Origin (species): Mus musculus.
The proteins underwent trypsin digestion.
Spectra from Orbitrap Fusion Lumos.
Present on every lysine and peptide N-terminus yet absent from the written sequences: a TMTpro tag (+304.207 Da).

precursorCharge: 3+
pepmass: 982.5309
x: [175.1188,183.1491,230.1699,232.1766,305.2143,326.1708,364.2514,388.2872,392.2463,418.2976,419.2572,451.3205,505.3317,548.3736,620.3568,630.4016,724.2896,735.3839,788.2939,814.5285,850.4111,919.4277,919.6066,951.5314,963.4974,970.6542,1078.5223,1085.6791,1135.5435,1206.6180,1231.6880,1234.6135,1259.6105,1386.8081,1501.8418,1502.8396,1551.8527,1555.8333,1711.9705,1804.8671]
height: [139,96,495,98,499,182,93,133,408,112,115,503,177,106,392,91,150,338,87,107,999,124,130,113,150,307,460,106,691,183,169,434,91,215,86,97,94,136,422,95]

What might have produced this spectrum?
SLDDDLDGVPLDATEDSKK
Chance of being right: 99%

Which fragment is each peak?
305.21: whole tag | 326.17: internal PLD | 364.25: a1+ | 392.25: b1+ | 451.32: y1+ | 505.33: b2+ | 620.36: b3+ | 735.38: b4+ | 850.41: b5+ | 963.50: b6+ | 970.65: y3+ | 1078.52: b7+ | 1085.68: y4+ | 1135.54: b8+ | 1206.62: a9+ | 1234.61: b9+ | 1386.81: y7+ | 1501.84: y8+ | 1502.84: y8+ M+1 | 1711.97: y10+